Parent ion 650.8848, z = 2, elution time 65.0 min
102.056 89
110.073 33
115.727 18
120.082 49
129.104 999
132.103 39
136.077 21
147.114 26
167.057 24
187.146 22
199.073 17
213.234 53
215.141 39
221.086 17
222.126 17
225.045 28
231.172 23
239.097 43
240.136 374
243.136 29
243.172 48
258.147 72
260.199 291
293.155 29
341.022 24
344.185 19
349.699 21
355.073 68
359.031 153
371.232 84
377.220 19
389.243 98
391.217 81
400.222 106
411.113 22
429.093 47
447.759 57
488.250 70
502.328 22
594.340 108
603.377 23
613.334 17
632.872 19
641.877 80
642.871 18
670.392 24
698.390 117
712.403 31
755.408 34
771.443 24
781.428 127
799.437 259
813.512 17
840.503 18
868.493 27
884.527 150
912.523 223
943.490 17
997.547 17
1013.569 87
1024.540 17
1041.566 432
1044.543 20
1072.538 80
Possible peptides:
1. RETTPLTIEKL (0.99)
Modifications: none
Chemical formula: C57H101N15O19
Precursor error: +11.7 ppm
Share of listed intensity explained: 60%
From protein: G1/S-specific cyclin-D3 (CCND3, P30281)
Protein positions: 114-124
Organism: Homo sapiens
Order not fixed by the main ion series: R1-T4
Explained peaks:
y1	132.10
y2	260.20
y3	389.24
y4	502.33
y5	603.38
y7	813.51
b4	488.25
b5^2	293.16
b6	698.39
b6^2	349.70
b7	799.44
b7^2	400.22
b8	912.52
b9	1041.57
y2-17	243.17
y3-18	371.23
b7-18	781.43
b7-18^2	391.22
b8-18^2	447.76
b9-17	1024.54
a6	670.39
a7	771.44
a8	884.53
a9	1013.57
precursor-18^2	641.88
int(LT-28)	187.15
int(LT)	215.14
int(EK-18)	240.14
int(IE)	243.14
int(EK)	258.15
int(TIE)	344.19
imm(E)	102.06

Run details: Origin (species): Homo sapiens. Recorded for this sample: strain: HAP1; material: cultured cells; extract: HLA class I immunopeptides (W6/32 immunoprecipitation). No protease step here; the peptides were measured undigested. MS instrument: Q Exactive HF | fragmentation: HCD.